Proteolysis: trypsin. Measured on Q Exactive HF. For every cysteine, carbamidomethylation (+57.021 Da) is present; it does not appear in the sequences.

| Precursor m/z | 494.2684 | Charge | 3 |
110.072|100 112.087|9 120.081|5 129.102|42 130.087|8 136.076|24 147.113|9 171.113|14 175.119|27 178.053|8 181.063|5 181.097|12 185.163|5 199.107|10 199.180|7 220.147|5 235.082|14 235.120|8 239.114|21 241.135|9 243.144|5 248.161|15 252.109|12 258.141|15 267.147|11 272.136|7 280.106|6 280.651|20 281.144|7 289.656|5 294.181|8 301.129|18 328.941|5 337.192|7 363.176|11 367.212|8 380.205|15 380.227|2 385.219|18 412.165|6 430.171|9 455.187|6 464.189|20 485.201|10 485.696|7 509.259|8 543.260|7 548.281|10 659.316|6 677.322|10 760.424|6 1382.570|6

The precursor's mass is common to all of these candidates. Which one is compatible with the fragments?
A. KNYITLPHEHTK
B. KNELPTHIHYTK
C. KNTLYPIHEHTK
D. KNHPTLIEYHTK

D, KNHPTLIEYHTK.

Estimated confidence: 99%
Interpreted peaks:
| m/z | ion |
|---|---|
| 110.072 | immonium H |
| 129.102 | y(1)-H2O |
| 130.087 | y(1)-NH3 |
| 136.076 | immonium Y |
| 147.113 | y(1) |
| 171.113 | int. PT-CO |
| 181.097 | int. PT-H2O |
| 199.107 | int. PT |
| 235.120 | int. HP |
| 239.114 | int. HT |
| 243.144 | b(2) |
| 248.161 | y(2) |
| 252.109 | int. NH |
| 280.651 | b(5)-H2O^2 |
| 281.144 | b(5)-NH3^2 |
| 289.656 | b(5)^2 |
| 301.129 | int. YH |
| 337.192 | b(6)-H2O^2 |
| 363.176 | b(3)-NH3 |
| 367.212 | y(3)-H2O |
| 380.205 | b(3) |
| 385.219 | y(3) |
| 430.171 | int. EYH |
| 543.260 | int. IEYH |
| 548.281 | y(4) |
| 659.316 | y(5)-H2O |
| 677.322 | y(5) |